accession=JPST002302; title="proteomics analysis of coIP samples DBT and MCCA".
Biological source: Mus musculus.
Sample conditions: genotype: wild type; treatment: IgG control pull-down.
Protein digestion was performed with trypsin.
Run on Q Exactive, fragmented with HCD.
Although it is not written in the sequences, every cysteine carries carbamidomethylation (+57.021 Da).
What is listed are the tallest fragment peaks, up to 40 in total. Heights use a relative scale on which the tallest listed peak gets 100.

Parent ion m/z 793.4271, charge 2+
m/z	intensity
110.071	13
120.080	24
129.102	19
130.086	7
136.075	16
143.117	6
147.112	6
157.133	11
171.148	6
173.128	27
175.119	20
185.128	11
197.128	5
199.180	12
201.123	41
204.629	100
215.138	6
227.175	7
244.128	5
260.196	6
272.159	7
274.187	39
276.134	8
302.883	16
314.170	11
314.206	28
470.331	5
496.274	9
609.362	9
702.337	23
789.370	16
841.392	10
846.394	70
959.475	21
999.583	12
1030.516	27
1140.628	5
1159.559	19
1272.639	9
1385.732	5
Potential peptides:
1. TVLLEALGSPSEDVR - near certain, 99%
PTMs: none | Share of listed intensity explained: 58% | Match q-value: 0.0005 | Species: Mus musculus | Order not fixed by the main ion series: T1-V2, P10-D13
What each peak is:
110.071	13	n/a
120.080	24	n/a
129.102	19	n/a
130.086	7	n/a
136.075	16	n/a
143.117	6	n/a
147.112	6	n/a
157.133	11	AL-CO internal
171.148	6	n/a
173.128	27	a2
175.119	20	y1
185.128	11	AL internal
197.128	5	n/a
199.180	12	LL-CO internal
201.123	41	b2
204.629	100	n/a
215.138	6	n/a
227.175	7	LL internal
244.128	5	n/a
260.196	6	n/a
272.159	7	n/a
274.187	39	y2
276.134	8	n/a
302.883	16	n/a
314.170	11	LEA internal
314.206	28	b3
470.331	5	n/a
496.274	9	n/a
609.362	9	b6-H2O
702.337	23	y6
789.370	16	y7
841.392	10	n/a
846.394	70	y8
959.475	21	y9
999.583	12	n/a
1030.516	27	y10
1140.628	5	n/a
1159.559	19	y11
1272.639	9	y12
1385.732	5	y13